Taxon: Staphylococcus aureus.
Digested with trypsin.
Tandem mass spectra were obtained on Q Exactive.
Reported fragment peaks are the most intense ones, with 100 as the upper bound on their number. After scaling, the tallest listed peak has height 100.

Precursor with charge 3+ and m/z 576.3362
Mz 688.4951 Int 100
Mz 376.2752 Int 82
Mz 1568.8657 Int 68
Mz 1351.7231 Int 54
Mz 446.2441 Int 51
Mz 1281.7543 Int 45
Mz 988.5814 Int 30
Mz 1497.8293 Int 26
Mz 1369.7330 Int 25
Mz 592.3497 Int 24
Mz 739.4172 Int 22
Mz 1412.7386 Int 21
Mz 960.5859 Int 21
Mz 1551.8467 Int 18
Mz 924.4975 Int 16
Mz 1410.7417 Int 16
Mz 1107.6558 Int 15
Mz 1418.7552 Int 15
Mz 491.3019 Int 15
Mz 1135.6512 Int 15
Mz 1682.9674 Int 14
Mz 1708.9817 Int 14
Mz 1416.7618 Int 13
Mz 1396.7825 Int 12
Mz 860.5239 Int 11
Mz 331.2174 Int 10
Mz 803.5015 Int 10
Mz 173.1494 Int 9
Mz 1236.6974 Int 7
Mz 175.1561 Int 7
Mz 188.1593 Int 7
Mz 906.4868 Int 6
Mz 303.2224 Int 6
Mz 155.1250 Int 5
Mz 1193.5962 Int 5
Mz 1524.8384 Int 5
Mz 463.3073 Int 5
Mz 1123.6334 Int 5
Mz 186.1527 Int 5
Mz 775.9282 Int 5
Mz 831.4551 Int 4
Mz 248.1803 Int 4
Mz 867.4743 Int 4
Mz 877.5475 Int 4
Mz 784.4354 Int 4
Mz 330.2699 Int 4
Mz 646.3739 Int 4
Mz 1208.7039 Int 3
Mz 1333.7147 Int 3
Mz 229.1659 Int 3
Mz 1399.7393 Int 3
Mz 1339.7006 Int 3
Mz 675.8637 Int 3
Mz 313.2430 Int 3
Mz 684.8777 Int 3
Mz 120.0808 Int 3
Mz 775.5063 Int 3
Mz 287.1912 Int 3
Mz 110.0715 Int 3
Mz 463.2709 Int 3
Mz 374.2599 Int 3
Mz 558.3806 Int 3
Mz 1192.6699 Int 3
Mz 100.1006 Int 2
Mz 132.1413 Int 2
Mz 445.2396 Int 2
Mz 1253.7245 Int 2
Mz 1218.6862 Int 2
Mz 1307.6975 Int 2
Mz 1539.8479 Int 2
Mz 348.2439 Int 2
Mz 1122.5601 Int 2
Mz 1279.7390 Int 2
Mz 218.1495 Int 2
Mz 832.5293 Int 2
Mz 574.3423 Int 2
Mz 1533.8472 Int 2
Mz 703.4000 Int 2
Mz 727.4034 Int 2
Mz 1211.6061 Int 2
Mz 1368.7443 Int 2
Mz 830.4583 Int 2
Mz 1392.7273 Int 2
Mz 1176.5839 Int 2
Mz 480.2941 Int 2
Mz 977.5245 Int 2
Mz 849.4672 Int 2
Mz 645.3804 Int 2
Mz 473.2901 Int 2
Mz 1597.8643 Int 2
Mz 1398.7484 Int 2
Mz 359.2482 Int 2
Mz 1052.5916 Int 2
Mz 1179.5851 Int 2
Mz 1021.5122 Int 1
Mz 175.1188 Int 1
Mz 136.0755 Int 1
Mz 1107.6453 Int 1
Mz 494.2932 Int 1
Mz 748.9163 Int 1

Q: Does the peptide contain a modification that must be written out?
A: Yes. Modification list: a TMT 6/10/11-plex tag on the N-terminus, a TMT 6/10/11-plex tag on K3 and a TMT 6/10/11-plex tag on K9.

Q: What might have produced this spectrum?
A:
  [TMT6plex]-TDK[TMT6plex]GQFTDK[TMT6plex] (99%)

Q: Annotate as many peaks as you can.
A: 120.0808 -> Imm-F, 303.2224 -> a1, 331.2174 -> b1, 359.2482 -> y1-NH3, 376.2752 -> y1, 446.2441 -> b2, 473.2901 -> y2-H2O, 491.3019 -> y2, 574.3423 -> y3-H2O, 592.3497 -> y3, 739.4172 -> y4, 775.5063 -> a3, 803.5015 -> b3, 832.5293 -> a4, 849.4672 -> y5-H2O, 860.5239 -> b4, 867.4743 -> y5, 906.4868 -> y6-H2O, 924.4975 -> y6, 960.5859 -> a5, 988.5814 -> b5, 1107.6558 -> a6, 1135.6512 -> b6, 1208.7039 -> a7, 1218.6862 -> b7-H2O, 1236.6974 -> b7, 1281.7543 -> y7, 1333.7147 -> b8-H2O, 1351.7231 -> b8, 1396.7825 -> y8